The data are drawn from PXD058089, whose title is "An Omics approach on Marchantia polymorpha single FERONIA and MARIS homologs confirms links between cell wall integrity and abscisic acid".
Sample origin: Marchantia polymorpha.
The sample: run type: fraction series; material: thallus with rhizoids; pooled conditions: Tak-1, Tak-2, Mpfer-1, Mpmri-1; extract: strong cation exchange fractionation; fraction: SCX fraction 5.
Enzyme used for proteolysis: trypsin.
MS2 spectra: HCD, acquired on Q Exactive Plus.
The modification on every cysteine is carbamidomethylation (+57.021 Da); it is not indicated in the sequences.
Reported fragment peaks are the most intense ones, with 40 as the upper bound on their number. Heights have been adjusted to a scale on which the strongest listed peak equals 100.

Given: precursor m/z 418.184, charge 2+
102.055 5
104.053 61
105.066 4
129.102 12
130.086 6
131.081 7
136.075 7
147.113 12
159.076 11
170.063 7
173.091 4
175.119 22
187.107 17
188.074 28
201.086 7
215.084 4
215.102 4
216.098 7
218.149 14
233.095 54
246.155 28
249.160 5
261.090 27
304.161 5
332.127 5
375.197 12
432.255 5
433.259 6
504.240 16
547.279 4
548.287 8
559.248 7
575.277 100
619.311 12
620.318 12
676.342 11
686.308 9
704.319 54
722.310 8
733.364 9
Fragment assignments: 175.119 = y1 | 246.155 = y2 | 375.197 = y3 | 504.240 = y4 | 575.277 = y5 | 704.319 = y6 | 261.090 = b2 | 332.127 = b3 | 686.308 = y6-H2O | 233.095 = a2 | 173.091 = internal EA-CO | 201.086 = internal EA | 102.055 = immonium E | 104.053 = immonium M
Leading candidate: MEAEEAR
Chance of being right: 99%
Elemental formula: C32H54N10O14S
Theoretical neutral mass: 834.3542 Da
Bonds covered: 6 of 6
Observed mass: 834.353 Da